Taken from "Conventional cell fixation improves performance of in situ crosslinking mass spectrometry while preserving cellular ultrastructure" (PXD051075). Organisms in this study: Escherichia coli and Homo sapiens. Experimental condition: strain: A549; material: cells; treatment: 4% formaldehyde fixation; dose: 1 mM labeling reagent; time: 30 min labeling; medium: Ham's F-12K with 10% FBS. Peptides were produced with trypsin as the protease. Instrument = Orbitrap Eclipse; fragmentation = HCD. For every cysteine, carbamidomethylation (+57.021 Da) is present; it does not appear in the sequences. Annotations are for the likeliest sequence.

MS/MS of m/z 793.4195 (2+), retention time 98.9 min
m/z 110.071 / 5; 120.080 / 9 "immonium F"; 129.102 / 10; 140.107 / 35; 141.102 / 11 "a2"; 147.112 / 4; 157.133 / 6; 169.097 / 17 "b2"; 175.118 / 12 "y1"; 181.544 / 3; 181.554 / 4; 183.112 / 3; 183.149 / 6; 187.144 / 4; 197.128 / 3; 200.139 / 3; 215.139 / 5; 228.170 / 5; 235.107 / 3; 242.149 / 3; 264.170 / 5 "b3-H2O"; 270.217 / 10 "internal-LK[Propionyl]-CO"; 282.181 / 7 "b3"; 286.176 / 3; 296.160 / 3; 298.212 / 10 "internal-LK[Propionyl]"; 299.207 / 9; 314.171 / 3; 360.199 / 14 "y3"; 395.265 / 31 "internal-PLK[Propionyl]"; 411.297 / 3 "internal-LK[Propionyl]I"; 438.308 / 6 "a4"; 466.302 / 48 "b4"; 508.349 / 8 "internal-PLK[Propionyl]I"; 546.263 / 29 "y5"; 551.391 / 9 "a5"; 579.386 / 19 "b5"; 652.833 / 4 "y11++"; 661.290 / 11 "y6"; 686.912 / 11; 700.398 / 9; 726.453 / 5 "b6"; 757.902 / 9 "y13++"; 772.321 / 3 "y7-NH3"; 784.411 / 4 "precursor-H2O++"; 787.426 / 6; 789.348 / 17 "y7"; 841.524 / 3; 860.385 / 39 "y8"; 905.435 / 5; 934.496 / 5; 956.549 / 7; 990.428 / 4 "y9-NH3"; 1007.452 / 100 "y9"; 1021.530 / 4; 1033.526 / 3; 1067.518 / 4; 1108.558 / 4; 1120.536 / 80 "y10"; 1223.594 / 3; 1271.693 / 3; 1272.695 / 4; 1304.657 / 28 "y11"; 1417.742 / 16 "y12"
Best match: APLK[Propionyl]IFAQDGEGQR
Match confidence: very likely, 90%
Lower-ranked matches: none close
Modified residues: propionylation on K4 | Elemental formula: C70H112N20O22 | Share of listed intensity explained: 75% | Backbone bonds with an ion: 11 of 13 | Neutral mass: 1584.824 Da